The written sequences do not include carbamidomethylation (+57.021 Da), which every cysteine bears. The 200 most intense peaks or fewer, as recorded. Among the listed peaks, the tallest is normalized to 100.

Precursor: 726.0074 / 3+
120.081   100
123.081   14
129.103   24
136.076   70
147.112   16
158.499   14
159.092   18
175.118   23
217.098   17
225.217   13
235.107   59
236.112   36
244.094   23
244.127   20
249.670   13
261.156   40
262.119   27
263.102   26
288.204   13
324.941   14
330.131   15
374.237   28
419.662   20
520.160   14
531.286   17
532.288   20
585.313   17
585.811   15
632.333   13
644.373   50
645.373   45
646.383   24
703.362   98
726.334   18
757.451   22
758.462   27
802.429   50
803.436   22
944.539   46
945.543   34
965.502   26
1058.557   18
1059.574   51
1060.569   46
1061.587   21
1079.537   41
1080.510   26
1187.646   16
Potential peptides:
- FNMDNFSAAVNYVAEELNK, confident, 99%
PTMs: none
Molecular formula: C96H142N24O32S
Monoisotopic mass: 2174.9943 Da
Intensity explained: 47%
Backbone bonds with an ion: 9 of 18
Observed mass: 2175.000 Da
Stretches of unproven order: F1-N2, M3-V10
Peaks accounted for: 120.08: imm. F, 129.10: y1-H2O, 136.08: imm. Y, 147.11: y1, 217.10: FS-H2O internal, 235.11: FS internal, 244.13: y2-NH3, 261.16: y2, 262.12: b2, 330.13: AEE internal, 374.24: y3, 632.33: y5, 703.36: y6, 802.43: y7, 803.44: y7 isotope, 965.50: y8, 1079.54: y9

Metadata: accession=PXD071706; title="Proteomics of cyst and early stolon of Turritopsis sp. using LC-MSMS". Cysts and early stolons lysed, reduced/alkylated, proteolytically digested and cleaned up; label-free LC-MS/MS on an Orbitrap instrument; data processed in Proteome Discoverer. Conditions of this sample: organism: Turritopsis sp; material: early stolon; treatment: mechanical injury. The proteins were cleaved with trypsin. Setup: LTQ Orbitrap, HCD.